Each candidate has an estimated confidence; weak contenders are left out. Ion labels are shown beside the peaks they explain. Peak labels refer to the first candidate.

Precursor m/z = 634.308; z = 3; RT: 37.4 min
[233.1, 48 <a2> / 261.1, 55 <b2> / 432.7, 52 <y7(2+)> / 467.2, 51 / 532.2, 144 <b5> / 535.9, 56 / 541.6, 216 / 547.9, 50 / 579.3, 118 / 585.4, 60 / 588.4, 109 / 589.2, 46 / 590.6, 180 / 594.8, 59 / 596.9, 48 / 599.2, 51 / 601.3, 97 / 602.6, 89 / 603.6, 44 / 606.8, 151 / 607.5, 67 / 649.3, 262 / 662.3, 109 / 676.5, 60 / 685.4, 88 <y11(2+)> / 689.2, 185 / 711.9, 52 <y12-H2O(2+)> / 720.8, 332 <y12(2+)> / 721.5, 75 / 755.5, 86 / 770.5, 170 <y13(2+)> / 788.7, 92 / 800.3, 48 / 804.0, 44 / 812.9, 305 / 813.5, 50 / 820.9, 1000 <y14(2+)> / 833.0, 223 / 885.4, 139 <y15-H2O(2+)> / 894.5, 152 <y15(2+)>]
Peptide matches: {"IFTVAQM(+15.99)DDNSIQM(+15.99)KK": "strong"}
PTMs: oxidation on M7 and oxidation on M14
Molecular formula: C80H133N21O28S2
Calculated mass: 1899.9070 Da
Matched intensity: 42%
Bond coverage: 6 of 15
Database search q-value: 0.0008
Observed mass: 1899.902 Da
Stretches of unproven order: Q6-D9, N10-K16

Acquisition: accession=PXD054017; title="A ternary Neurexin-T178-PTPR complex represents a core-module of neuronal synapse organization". The study covers Mus musculus and Rattus norvegicus. The sample: material: brain membrane fraction; treatment: affinity purification with anti-NRX1A; method: Orbitrap Elite, CID top10. Protein cleavage by trypsin. Fragmentation technique: CID. Fragment masses are of low resolution, good to about 0.5 m/z.